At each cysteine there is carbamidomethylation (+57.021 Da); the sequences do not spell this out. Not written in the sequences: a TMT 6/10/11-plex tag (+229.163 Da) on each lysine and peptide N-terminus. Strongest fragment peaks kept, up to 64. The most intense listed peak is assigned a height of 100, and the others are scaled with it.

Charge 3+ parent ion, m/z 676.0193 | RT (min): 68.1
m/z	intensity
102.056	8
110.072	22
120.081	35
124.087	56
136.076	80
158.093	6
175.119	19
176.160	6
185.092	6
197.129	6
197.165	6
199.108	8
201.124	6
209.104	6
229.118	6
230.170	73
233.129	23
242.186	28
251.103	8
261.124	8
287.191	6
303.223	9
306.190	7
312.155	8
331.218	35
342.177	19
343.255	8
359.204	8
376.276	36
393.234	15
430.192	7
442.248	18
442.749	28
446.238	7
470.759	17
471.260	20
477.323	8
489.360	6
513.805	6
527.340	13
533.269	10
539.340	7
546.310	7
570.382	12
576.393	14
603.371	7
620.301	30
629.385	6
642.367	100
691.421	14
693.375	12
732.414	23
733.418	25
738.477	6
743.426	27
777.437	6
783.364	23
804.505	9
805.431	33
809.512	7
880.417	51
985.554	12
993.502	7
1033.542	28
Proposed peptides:
1. TPVDYIDLPYSSSPSR (0.99)
Calculated monoisotopic mass: 2025.0258 Da | Share of listed intensity explained: 54% | Cleavages seen: 12 of 15 | Species: Mus musculus | Residues the ladder does not order: P2-V3, I6-D7, P14-S15
Peak assignments:
175.119  y1
359.204  y3
446.238  y4
533.269  y5
620.301  y6
783.364  y7
880.417  y8
993.502  y9
331.218  b1
527.340  b3
642.367  b4
805.431  b5
1033.542  b7
158.093  y1-NH3
342.177  y3-NH3
303.223  a1
777.437  a5
185.092  internal-SP
197.129  internal-PV
201.124  internal-ID-CO
229.118  internal-ID
233.129  internal-PY-CO
251.103  internal-YS
261.124  internal-PY
312.155  internal-PVD
136.076  Imm-Y
230.170  intact tag

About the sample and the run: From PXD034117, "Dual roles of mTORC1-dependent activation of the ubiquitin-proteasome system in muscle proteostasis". Organism of origin: Mus musculus. Experimental condition: material: skeletal muscle. The protease here was trypsin. Instrument = Q Exactive HF.